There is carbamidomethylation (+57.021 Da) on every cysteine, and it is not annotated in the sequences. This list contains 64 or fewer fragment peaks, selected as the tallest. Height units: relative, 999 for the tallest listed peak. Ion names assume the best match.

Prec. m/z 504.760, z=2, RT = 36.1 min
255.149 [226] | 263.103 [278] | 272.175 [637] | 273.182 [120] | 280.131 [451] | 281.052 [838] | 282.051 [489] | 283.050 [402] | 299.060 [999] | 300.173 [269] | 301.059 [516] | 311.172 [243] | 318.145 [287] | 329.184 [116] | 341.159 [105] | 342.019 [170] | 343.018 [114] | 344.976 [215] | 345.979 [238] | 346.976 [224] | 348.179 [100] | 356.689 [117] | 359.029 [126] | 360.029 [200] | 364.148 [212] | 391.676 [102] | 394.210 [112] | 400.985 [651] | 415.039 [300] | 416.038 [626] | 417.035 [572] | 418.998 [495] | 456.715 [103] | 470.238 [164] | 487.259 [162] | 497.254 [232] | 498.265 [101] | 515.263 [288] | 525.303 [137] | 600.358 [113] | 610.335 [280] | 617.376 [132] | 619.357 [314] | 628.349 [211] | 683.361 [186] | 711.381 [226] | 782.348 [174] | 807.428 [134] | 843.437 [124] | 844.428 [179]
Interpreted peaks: 280.131 y2, 300.173 b2, 515.263 b5, 628.349 b6, 843.437 b8, 263.103 y2-NH3, 364.148 y3-NH3, 497.254 b5-H2O, 610.335 b6-H2O, 711.381 b7-H2O, 272.175 a2, 600.358 a6, 311.172 int LTN-H2O, 329.184 int LTN
Rank 1: WLGGTLTNF
Conf.: 99%
Modified residues: none | Chemical formula: C48H69N11O13 | Calculated mass: 1007.5076 Da | Intensity explained: 27% | Species: Myxococcus xanthus | Precursor neutral mass: 1007.505 Da | Cleavage: one end was not made by the enzyme | Residues whose order the peaks leave open: W1-L2, G3-T5

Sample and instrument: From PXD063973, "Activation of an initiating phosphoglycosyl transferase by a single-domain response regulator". The biological source of the sample is Myxococcus xanthus DK 1622. Recorded for this sample: strain: DK1622 background; material: cells. Protein cleavage by trypsin. The fragmentation method was HCD, and the measurements were made on Orbitrap Exploris 480.